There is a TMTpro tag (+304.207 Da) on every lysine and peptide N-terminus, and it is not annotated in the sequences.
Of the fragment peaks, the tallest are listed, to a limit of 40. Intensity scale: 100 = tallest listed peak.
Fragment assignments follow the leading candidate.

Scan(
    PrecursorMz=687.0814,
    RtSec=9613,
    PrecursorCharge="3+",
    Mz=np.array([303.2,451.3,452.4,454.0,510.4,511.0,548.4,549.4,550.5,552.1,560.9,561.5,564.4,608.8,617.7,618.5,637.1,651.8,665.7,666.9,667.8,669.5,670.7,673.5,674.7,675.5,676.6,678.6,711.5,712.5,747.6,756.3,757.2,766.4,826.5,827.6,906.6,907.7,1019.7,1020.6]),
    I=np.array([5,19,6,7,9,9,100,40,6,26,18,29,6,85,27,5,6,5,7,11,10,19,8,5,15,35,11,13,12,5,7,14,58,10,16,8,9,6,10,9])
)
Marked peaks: y2 at 548.4, y2 iso1 at 549.4, b8(2+) at 617.7, b7-H2O(2+) at 552.1, y1 at 451.3, b7(2+) at 560.9, y4 at 826.5, b10(2+) at 756.3, y3 at 711.5, b6 at 1019.7, b6(2+) at 510.4, b5 at 906.6, y4 iso1 at 827.6, b10-H2O(2+) at 747.6, b5 iso1 at 907.7, b1 at 452.4, y3 iso1 at 712.5
Sequence: FLDILLTLDYPK (confidence 0.99)
Formula: C87[13C]14H161N15[15N]4O25; Calculated monoisotopic mass: 2058.2262 Da; Share of listed intensity explained: 47%; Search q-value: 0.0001; Protein match: Procollagen-lysine,2-oxoglutarate 5-dioxygenase 2 (PLOD2, O00469); Position in protein: 314-325; Order not fixed by the main ion series: L2-L5

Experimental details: Sample origin: Homo sapiens. Sample conditions: strain: HEK293T; material: cultured cells; extract: AHA-labelled newly synthesized proteins, streptavidin enrichment. Proteolysis was carried out with trypsin. Setup: Orbitrap Fusion Lumos, CID. Fragment tolerance: 0.5 m/z.